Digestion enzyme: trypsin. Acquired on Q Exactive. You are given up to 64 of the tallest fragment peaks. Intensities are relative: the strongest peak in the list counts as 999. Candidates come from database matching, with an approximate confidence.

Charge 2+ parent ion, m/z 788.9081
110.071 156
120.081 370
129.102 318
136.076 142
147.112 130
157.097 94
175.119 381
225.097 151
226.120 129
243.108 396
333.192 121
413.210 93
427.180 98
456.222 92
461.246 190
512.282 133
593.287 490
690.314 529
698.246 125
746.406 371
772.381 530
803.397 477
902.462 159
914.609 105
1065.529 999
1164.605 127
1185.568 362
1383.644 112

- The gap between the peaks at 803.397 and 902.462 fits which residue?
  Observed 99.065, residue mass 99.068, matched to valine (V).

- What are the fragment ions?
  136.076: Y immonium; 175.119: y_1; 243.108: int NQ; 413.210: b_4; 461.246: y_4; 512.282: b_5; 690.314: y_7; 803.397: y_8; 902.462: y_9; 1065.529: y_10; 1164.605: y_11

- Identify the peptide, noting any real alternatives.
  GINQVYVIGGDGTQR
Chance of being right: 99%

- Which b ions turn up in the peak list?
  b4 and b5.

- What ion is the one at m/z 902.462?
  What appears at m/z 902.462 is y_9, namely the last 9 residues (VIGGDGTQR), charge 1+.

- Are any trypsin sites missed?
  There are none.

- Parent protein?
  6-phosphofructokinase (SHCRBa_055_F12_F_100, A0A059Q1T9, Saccharum hybrid), residues 242 to 256.